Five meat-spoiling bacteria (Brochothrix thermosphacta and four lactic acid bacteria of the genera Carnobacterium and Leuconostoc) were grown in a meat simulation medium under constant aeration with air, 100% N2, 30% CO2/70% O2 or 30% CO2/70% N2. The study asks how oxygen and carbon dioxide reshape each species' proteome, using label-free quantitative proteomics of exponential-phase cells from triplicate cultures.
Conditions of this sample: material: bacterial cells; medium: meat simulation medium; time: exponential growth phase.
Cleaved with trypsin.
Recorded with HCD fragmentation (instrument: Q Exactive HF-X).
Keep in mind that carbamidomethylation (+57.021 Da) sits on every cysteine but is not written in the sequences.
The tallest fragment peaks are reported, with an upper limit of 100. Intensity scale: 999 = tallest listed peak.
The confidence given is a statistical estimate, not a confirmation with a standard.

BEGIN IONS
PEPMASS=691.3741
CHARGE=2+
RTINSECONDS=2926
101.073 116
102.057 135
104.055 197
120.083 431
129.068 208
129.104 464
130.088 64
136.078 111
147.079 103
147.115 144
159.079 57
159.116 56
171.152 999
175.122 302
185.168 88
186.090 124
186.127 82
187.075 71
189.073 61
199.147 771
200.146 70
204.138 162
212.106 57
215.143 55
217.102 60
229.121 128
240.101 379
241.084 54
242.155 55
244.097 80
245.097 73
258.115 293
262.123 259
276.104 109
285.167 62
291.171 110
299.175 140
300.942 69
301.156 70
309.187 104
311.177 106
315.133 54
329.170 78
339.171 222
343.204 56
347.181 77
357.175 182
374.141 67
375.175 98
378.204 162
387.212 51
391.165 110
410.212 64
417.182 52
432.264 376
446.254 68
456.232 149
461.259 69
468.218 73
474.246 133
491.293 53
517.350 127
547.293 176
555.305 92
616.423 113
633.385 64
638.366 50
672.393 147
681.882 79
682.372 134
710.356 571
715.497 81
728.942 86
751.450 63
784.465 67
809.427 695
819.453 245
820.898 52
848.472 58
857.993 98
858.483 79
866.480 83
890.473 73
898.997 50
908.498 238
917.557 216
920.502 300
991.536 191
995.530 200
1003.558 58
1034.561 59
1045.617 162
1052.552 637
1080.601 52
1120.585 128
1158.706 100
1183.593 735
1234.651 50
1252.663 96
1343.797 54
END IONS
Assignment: VVMGSVVYDGSLR 99%
Modifications: none | Formula: C60H100N16O19S | Calculated monoisotopic mass: 1380.7071 Da | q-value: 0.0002 | Source protein: ATP synthase subunit delta (atpH, A0A1D2JXZ1) | Species: Brochothrix thermosphacta | Observed mass: 1380.734 Da | Residues whose order the peaks leave open: G10-L12
Interpreted peaks: y1 = 175.122, y4 = 432.264, y5 = 547.293, y6 = 710.356, y7 = 809.427, y8 = 908.498, y9 = 995.530, y10 = 1052.552, y11 = 1183.593, b2 = 199.147, b4 = 387.212, b5 = 474.246, b5-18 = 456.232, b6-18 = 555.305, a2 = 171.152, precursor-18^2 = 682.372, int MG = 189.073, int MGS = 276.104, int GSVV = 343.204, int VMGS = 375.175, imm(M) = 104.055, imm(Y) = 136.078
Apparently also in the isolation window: FNEATGETLLMR, 2+, precursor 691.35. Ions: b2 = 262.123, b3 = 391.165, y5 = 633.385, y7 = 819.453, y8 = 920.502, y9 = 991.536, y10 = 1120.585